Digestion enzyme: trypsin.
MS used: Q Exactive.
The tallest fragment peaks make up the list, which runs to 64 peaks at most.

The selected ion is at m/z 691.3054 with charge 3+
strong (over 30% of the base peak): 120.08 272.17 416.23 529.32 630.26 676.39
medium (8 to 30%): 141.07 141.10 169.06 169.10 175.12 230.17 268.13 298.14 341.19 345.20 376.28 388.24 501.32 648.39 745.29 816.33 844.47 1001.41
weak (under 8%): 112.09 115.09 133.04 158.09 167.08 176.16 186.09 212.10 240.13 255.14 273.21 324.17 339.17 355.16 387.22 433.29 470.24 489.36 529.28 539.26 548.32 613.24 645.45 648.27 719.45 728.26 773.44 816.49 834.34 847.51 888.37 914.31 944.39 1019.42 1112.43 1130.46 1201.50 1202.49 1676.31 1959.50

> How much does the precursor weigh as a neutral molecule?
That works out to 2070.894 Da: (m/z − 1.00728) × 3.

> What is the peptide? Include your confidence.
1. [TMT6plex]-DALFPAEGGAADC[Carbamidomethyl]ES[Phospho]PR (secure)

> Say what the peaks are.
b3+ at 529.32; b4+ at 676.39; b2+ at 416.23; y2+ at 272.17; Imm-F at 120.08; y5-H3PO4+ at 630.26; a4+ at 648.39; internal-PA at 169.10; b1+ at 345.20; a3+ at 501.32; a2+ at 388.24; internal-PA-CO at 141.10; y6-H3PO4+ at 745.29; y7-H3PO4+ at 816.33; y1+ at 175.12; tag ion at 230.17; internal-PAE at 298.14; y10-H3PO4+ at 1001.41; y3-H3PO4+ at 341.19; b6+ at 844.47; y9-H3PO4+ at 944.39; y2-NH3+ at 255.14; y4-H3PO4+ at 470.24; internal-GGA at 186.09; y1-NH3+ at 158.09; internal-PAEG at 355.16; y11-H3PO4+ at 1130.46; y12-H3PO4+ isotope at 1202.49; Imm-R-NH3 at 112.09; Imm-C(cam) at 133.04; y7+ at 914.31; b5+ at 773.44; y12-H3PO4+ at 1201.50

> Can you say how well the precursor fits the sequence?
The m/z calculates to 691.3046, so the error is +1.1 ppm.

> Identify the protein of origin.
WASP homolog-associated protein with actin, membranes and microtubules (WHAMM, Q8TF30), residues 167 to 183.

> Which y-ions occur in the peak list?
y1, y2 and y7.